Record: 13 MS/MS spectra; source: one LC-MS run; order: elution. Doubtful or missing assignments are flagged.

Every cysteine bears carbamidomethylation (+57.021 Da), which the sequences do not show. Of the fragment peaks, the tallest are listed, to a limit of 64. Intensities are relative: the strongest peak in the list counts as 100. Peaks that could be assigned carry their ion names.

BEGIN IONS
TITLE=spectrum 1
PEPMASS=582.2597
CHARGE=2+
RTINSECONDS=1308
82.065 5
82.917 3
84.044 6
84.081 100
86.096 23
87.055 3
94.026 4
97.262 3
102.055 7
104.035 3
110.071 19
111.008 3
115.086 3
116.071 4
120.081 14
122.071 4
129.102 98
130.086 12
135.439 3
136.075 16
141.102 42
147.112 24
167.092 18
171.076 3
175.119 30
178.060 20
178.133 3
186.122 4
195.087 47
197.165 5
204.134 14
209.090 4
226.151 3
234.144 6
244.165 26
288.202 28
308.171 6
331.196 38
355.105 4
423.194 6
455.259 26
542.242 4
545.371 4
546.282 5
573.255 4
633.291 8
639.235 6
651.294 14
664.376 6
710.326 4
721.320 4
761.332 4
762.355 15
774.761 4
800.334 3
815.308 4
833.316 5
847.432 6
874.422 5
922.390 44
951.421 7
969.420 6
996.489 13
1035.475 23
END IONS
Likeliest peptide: none found
Observed mass: 1162.505 Da

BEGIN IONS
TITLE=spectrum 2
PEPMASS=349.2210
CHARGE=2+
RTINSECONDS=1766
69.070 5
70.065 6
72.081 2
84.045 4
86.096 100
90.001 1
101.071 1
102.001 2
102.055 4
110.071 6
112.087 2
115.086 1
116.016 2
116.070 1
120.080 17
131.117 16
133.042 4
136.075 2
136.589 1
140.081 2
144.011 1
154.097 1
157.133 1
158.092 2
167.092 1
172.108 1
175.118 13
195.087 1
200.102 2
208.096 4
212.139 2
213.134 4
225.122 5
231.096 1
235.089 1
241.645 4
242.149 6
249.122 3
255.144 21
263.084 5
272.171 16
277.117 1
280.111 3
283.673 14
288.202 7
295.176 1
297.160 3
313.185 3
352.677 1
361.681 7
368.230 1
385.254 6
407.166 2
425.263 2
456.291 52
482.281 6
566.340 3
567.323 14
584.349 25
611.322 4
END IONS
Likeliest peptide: no confident match
Observed mass: 696.427 Da

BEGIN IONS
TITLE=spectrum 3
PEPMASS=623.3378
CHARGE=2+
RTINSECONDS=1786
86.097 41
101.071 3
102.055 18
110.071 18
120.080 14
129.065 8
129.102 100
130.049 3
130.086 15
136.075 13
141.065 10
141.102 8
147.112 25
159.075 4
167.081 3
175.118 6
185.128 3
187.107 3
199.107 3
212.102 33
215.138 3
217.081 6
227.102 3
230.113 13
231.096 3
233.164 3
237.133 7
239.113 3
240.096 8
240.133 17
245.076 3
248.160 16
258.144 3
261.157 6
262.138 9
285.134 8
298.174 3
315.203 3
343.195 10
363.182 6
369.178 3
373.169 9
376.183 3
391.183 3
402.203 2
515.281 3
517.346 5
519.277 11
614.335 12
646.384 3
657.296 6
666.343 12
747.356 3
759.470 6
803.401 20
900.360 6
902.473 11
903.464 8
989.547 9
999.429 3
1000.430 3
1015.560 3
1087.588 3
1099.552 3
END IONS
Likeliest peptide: no confident match
Observed mass: 1244.661 Da

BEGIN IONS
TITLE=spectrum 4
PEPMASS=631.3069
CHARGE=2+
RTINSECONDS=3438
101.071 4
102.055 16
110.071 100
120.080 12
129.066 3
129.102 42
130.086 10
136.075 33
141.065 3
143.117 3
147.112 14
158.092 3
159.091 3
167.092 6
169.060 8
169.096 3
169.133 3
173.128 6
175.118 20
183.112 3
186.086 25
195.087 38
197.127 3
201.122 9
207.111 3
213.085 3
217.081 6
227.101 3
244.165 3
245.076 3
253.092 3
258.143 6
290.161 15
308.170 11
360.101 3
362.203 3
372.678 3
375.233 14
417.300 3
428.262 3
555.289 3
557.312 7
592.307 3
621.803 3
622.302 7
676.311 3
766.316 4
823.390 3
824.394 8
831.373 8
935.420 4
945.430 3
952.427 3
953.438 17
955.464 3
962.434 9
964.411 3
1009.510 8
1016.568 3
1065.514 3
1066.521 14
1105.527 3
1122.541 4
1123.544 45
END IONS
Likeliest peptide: none found
Observed mass: 1260.599 Da

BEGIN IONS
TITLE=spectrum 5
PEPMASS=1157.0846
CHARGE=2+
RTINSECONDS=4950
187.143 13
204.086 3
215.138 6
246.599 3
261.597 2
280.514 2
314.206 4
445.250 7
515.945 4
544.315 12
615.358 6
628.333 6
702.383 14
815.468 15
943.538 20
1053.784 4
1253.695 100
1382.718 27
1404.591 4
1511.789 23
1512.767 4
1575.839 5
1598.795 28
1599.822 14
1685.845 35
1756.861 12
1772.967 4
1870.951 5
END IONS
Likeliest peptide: not identified
Observed mass: 2312.155 Da

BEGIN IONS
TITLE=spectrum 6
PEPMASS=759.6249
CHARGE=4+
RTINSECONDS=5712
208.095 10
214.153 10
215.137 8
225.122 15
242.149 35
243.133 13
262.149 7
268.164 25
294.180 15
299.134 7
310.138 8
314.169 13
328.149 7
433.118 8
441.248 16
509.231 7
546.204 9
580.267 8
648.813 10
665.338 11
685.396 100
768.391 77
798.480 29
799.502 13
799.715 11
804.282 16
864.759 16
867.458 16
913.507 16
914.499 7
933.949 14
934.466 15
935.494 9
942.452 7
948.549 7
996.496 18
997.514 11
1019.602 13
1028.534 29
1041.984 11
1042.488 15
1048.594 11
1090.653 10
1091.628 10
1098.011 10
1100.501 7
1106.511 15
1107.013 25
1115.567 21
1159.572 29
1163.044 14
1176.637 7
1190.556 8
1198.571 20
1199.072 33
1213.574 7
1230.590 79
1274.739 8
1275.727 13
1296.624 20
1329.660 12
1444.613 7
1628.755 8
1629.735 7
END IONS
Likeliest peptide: not identified
Observed mass: 3034.470 Da

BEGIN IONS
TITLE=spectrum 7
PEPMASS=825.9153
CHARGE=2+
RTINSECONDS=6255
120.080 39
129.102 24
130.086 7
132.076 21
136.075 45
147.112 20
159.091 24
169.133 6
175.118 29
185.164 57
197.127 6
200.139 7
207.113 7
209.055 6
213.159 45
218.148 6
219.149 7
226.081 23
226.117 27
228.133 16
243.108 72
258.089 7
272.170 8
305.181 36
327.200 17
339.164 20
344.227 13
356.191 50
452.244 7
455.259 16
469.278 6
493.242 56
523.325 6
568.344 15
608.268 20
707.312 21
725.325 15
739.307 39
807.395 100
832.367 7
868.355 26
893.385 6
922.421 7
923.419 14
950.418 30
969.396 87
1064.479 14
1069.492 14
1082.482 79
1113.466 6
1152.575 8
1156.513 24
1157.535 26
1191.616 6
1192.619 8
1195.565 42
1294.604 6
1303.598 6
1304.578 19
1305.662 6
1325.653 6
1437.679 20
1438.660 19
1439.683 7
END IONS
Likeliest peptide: no confident match
Observed mass: 1649.816 Da

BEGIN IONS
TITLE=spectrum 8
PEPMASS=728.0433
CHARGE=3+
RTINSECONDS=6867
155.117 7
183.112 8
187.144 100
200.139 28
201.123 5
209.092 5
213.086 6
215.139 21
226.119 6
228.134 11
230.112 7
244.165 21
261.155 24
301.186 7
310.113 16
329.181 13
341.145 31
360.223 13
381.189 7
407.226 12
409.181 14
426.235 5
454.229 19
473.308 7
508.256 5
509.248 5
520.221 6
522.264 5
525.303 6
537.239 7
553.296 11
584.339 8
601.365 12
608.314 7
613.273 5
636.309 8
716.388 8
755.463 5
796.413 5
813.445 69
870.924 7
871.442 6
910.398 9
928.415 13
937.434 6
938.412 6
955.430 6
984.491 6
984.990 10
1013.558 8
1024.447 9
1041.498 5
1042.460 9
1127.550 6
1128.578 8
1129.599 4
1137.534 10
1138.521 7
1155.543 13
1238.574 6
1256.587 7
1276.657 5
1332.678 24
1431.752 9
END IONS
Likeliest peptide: none found
Observed mass: 2181.108 Da

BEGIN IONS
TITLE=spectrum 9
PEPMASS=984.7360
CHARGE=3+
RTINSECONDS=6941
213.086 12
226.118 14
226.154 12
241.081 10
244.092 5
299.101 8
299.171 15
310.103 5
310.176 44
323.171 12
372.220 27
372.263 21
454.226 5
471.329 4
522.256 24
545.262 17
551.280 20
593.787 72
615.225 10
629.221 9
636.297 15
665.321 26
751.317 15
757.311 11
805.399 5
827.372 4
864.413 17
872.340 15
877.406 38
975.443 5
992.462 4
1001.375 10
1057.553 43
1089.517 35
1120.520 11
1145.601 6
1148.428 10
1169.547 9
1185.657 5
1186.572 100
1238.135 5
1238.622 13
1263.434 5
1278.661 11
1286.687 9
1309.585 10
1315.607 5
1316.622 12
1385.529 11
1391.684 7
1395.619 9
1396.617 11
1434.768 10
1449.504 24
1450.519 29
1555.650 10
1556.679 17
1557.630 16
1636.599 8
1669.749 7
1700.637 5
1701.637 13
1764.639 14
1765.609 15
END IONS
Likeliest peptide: unknown
Observed mass: 2951.186 Da
Seems to contain ions of: AVQICSGMWESLDDVTR/2 at m/z 983.95, with b3 299.171, y7 805.399, y9 1120.520, y12 1395.619, y13 1555.650

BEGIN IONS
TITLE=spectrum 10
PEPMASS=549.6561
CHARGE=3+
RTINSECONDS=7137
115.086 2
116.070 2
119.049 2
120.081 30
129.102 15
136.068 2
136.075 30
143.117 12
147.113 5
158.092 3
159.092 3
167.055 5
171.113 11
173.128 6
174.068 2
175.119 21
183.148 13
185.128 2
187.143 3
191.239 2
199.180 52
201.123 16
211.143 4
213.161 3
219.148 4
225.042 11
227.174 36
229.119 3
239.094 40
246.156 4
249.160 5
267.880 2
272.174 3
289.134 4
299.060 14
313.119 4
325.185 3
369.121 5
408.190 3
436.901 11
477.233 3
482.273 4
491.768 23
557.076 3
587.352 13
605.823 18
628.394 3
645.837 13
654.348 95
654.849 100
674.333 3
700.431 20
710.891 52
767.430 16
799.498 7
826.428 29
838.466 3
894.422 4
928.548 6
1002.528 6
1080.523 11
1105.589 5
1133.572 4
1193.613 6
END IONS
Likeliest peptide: no confident match
Observed mass: 1645.946 Da

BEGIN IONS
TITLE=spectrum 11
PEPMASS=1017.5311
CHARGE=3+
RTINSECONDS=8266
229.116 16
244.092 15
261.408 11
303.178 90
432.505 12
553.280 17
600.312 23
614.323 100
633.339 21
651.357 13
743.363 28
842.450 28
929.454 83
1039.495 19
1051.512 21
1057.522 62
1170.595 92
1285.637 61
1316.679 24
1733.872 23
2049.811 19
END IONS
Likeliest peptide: not identified
Observed mass: 3049.571 Da

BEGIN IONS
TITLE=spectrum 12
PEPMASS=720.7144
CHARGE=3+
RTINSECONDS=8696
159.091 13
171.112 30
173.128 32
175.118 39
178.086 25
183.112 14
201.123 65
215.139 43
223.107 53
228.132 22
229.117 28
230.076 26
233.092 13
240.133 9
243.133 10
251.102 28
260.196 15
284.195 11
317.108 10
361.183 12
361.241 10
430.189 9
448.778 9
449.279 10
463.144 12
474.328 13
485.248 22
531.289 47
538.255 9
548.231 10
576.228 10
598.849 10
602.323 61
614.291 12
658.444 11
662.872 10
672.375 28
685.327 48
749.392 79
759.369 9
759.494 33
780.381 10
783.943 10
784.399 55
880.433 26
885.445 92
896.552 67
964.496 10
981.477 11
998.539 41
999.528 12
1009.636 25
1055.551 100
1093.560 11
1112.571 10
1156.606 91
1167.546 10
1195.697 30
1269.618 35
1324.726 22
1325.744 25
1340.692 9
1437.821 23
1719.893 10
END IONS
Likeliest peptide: unassigned
Observed mass: 2159.121 Da

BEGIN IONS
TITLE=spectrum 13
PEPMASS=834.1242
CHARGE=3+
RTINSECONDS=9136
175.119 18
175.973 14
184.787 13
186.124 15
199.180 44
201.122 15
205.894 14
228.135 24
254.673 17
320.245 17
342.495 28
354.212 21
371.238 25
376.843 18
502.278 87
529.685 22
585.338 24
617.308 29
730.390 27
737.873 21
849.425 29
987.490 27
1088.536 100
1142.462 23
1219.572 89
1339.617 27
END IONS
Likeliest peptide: unknown
Observed mass: 2499.351 Da

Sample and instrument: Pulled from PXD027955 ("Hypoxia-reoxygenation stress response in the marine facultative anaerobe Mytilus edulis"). The origin of the sample is Mytilus edulis. Experimental condition: material: digestive gland mitochondria; extract: phosphoprotein enrichment; treatment: hypoxia-reoxygenation (10 min anoxia, 15 min reoxygenation). Digestion of the proteins employed trypsin. The instrument in this experiment was Q Exactive.